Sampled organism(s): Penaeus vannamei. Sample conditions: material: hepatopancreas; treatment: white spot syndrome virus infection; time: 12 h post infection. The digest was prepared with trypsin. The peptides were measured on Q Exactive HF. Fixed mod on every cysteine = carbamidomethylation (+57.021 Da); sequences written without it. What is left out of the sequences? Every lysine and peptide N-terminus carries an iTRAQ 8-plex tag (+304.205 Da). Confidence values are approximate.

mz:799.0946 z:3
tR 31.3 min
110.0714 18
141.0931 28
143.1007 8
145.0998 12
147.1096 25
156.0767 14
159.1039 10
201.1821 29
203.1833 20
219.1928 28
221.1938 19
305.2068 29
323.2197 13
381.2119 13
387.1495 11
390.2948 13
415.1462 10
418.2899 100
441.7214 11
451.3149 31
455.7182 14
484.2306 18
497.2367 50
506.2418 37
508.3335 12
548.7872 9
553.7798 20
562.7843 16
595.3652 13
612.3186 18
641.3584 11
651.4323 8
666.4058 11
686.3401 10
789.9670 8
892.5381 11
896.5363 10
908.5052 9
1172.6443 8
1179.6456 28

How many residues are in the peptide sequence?
Length: 16 residues.

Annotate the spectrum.
b6-H2O^2: 497.2367
b6^2: 506.2418
y1: 451.3149
b7-H2O^2: 553.7798
b8^2: 612.3186
immonium H: 110.0714
b7^2: 562.7843
b5^2: 455.7182
b3: 686.3401
y6: 896.5363
y3: 651.4323
y8: 1172.6443

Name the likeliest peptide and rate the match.
HEDSHTIVFESGTSIK
Estimated confidence: 99%
Also possible: none found

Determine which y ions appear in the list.
y1, y3, y6 and y8.

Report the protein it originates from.
Hemolymph clottable protein (A8DR94), residues 1474 to 1489 (shared; other genes: 1).

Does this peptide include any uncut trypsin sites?
Zero.